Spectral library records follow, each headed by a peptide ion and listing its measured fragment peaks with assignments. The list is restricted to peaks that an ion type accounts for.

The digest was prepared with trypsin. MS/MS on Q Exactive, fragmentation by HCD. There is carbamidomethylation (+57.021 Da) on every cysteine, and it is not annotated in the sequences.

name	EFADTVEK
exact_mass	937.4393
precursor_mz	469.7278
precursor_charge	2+
120.081[100] imm F,
129.102[47] y1-H2O,
130.086[42] y1-NH3,
147.112[51] y1,
249.123[41] a2,
258.145[47] y2-H2O,
259.108[11] b2-H2O,
270.109[18] int ADT-H2O,
276.155[42] y2,
288.118[15] int ADT,
330.142[8] b3-H2O,
375.223[14] y3,
476.271[41] y4,
573.287[12] y5-H2O,
591.298[35] y5,
644.322[10] y6-H2O,
662.333[50] y6
Reliability: 0.99

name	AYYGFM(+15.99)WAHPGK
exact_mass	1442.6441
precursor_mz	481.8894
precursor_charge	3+
110.071[4] imm H,
120.081[30] imm F,
129.102[6] y1-H2O,
130.086[2] y1-NH3,
136.075[71] imm Y,
147.112[3] y1,
177.102[5] int GF-CO,
186.123[3] y2-H2O,
187.107[4] y2-NH3,
204.134[4] y2,
205.097[2] int GF,
207.112[33] a2,
217.096[5] b2-H2O,
221.092[3] int YG,
235.107[100] b2,
301.186[23] y3,
352.132[2] int GFM(+15.99),
368.160[2] int YGF,
395.181[4] int WAH,
420.234[3] y4-H2O,
421.701[2] y7^2+,
438.245[4] y4,
476.208[2] precursor-NH3^3+,
509.280[4] y5,
542.213[2] int M(+15.99)WAH,
695.363[7] y6,
778.392[4] y7-CH4SO,
842.399[3] y7
Reliability: 0.99

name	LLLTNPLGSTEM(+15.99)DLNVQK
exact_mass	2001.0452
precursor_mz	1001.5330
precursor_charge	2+
129.102[10] y1-H2O,
147.113[13] y1,
183.149[14] int PL-CO,
199.180[50] a2,
211.144[6] int PL,
215.139[11] int LT,
216.098[14] int TN,
227.175[100] b2,
228.134[9] int LN,
257.159[11] y2-H2O,
258.143[13] y2-NH3,
268.165[6] int PLG,
275.170[14] y2,
310.211[10] int LLT-H2O,
311.171[18] int LTN-H2O,
328.224[9] int LLT,
329.181[23] int LTN,
340.259[16] b3,
374.238[11] y3,
423.295[8] b4-H2O,
441.308[7] b4,
488.280[15] y4,
537.337[12] b5-H2O,
538.324[11] b5-NH3,
601.370[24] y5,
716.384[10] y6,
724.348[28] y13^2+,
992.474[10] y8,
1173.575[26] y11-CH4SO,
1180.543[11] y10,
1237.569[28] y11,
1286.643[7] b12,
1350.657[12] y12,
1383.712[30] y13-CH4SO,
1447.712[39] y13
Reliability: 0.99

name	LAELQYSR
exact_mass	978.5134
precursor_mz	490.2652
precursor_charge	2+
112.087[5] imm R-NH3,
136.075[39] imm Y,
157.133[94] a2,
158.093[6] y1-NH3,
173.092[6] int AE-CO,
175.119[36] y1,
185.128[76] b2,
201.087[16] int AE,
242.150[12] int LQ,
262.150[17] y2,
292.129[6] int QY,
314.170[29] b3,
353.182[11] int ELQ-H2O,
371.194[6] int ELQ,
408.187[12] y3-NH3,
425.213[45] y3,
535.261[8] y4-H2O,
536.249[15] y4-NH3,
553.271[53] y4,
666.355[70] y5,
777.387[13] y6-H2O,
795.398[100] y6,
848.430[5] y7-H2O,
866.435[69] y7
Reliability: 0.99